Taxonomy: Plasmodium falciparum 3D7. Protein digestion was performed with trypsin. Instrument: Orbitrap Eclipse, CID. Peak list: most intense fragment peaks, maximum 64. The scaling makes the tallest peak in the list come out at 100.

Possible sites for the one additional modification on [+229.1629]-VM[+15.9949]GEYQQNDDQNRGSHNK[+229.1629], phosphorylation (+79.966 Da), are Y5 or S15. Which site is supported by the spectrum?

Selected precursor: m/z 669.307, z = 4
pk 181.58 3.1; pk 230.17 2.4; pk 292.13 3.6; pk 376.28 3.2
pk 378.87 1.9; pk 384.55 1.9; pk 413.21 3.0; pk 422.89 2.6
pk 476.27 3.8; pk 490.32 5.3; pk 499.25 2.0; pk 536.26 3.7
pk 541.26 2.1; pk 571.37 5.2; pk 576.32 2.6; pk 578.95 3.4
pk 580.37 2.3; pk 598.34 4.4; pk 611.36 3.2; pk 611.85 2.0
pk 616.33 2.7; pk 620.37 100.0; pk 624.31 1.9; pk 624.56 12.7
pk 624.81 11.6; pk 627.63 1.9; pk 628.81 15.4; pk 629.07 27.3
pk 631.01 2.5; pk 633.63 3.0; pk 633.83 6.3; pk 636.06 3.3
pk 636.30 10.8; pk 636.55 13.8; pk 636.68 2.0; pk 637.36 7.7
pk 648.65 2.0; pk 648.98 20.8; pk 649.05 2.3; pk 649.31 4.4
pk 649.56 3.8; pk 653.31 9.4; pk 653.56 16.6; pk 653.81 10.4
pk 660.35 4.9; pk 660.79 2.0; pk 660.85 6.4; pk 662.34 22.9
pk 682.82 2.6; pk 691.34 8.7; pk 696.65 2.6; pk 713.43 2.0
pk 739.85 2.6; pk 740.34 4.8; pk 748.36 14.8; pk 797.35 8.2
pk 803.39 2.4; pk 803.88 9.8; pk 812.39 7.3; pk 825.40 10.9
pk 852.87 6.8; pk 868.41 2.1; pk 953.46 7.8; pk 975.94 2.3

Looking at y11^2 at 797.35, b5 at 825.40 and b6 at 953.46, the match is with S15, not with Y5. S15 bears the modification, and the peptide is [+229.1629]-VM[+15.9949]GEYQQNDDQNRGS[+79.9663]HNK[+229.1629].

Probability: 99%
Peaks accounted for:
cleaved tag 230.17
y1 376.28
b2 476.27
y2 490.32
y8-H3PO4^2 576.32
b4-CH4SO 598.34
y9-H3PO4^2 633.83
precursor-CH4SO^4 653.31
precursor-CH4SO^4 iso1 653.56
precursor-CH4SO^4 iso2 653.81
b4 662.34
y9^2 682.82
y10-H3PO4^2 691.34
y10^2 740.34
y11-H3PO4^2 748.36
y11^2 797.35
y12-H3PO4^2 812.39
b5 825.40
y12-NH3^2 852.87
b6 953.46